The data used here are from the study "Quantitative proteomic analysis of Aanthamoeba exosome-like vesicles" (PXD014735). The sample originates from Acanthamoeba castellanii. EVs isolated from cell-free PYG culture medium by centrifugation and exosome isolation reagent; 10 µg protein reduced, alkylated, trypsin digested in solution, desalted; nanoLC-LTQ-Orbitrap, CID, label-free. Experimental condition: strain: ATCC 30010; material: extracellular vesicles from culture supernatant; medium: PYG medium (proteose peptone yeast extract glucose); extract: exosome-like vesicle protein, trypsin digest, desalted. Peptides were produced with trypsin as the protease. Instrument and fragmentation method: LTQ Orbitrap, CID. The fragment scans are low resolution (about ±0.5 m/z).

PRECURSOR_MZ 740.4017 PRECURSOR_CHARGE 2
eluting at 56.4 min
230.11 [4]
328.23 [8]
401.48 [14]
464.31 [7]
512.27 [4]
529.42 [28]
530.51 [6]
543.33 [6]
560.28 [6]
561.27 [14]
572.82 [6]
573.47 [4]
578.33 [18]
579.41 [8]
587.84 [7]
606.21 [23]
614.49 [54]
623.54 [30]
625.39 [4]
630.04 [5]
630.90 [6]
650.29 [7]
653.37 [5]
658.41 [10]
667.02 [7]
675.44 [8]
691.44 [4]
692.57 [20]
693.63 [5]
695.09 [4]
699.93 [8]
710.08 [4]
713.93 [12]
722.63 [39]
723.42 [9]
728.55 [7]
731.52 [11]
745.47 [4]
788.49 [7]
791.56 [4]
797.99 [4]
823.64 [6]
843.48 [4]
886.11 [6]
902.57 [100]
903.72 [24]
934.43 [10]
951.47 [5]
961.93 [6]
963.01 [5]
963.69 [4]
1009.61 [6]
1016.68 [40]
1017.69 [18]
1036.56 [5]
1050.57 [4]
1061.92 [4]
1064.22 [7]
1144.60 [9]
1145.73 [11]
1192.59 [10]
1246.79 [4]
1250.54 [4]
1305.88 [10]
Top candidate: FSTQNPLYQLIR (prob. 0.99)
Modifications: none
Chemical formula: C68H106N18O19
Calculated monoisotopic mass: 1478.7882 Da
Matched intensity: 63%
Bond coverage: 10 of 11
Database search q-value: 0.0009
Species: Acanthamoeba castellanii
Precursor neutral mass: 1478.789 Da
Stretches of unproven order: P6-L7
Fragment matches: 902.57 [y7], 614.49 [y10-H2O++], 1016.68 [y8], 623.54 [y10++], 529.42 [y4], 903.72 [y7 isotope], 692.57 [y5], 578.33 [b5], 1017.69 [y8 isotope], 401.48 [y3], 561.27 [b5-NH3], 731.52 [precursor-H2O++], 1192.59 [b10], 658.41 [b6-NH3], 934.43 [b8-NH3], 1305.88 [b11], 1144.60 [y9], 675.44 [b6 or y5-NH3], 579.41 [b5 isotope], 667.02 [y11++], 464.31 [b4], 560.28 [b5-H2O], 530.51 [y4 isotope], 951.47 [b8], 693.63 [y5 isotope]